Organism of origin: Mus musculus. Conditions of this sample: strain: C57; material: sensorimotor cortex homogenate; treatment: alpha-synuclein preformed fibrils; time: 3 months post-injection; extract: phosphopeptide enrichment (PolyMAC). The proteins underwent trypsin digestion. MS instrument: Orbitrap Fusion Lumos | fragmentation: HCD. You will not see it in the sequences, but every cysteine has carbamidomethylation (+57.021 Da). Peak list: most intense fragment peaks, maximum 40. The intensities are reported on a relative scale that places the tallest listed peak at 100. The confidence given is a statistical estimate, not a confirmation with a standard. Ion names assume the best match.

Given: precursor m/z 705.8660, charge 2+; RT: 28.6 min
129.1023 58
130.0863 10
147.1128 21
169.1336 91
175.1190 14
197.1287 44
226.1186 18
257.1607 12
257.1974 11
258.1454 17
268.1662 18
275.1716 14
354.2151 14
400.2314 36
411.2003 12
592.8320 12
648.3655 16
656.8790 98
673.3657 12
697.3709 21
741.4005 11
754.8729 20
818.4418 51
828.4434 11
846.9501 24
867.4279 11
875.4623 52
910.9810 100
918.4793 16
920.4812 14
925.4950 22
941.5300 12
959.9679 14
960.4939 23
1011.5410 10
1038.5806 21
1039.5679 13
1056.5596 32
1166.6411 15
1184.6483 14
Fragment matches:
- 129.1023: y1-H2O
- 130.0863: y1-NH3
- 147.1128: y1
- 257.1607: y2-H2O
- 257.1974: b2
- 258.1454: y2-NH3
- 275.1716: y2
- 354.2151: b3-H2O
- 592.8320: y10-H3PO4²⁺
- 656.8790: parent-H3PO4²⁺
- 741.4005: y6-H2O
- 828.4434: y7-H3PO4
- 925.4950: b8-H3PO4
- 941.5300: y8-H3PO4
- 1038.5806: b9-H3PO4
- 1056.5596: y9-H3PO4
- 1166.6411: b10-H3PO4
- 1184.6483: y10-H3PO4
Interpretation: KKDLS[Phospho]LEEIQK
Confidence: 99%
Other possibilities: nothing close
Modifications: phosphorylation on S5 | Formula: C58H104N15O23P | Calculated monoisotopic mass: 1409.7167 Da | Precursor mass error: +0.5 ppm | Matched intensity: 39% | Bonds covered: 3 of 10 | Measured neutral mass: 1409.717 Da | Stretches of unproven order: D3-I9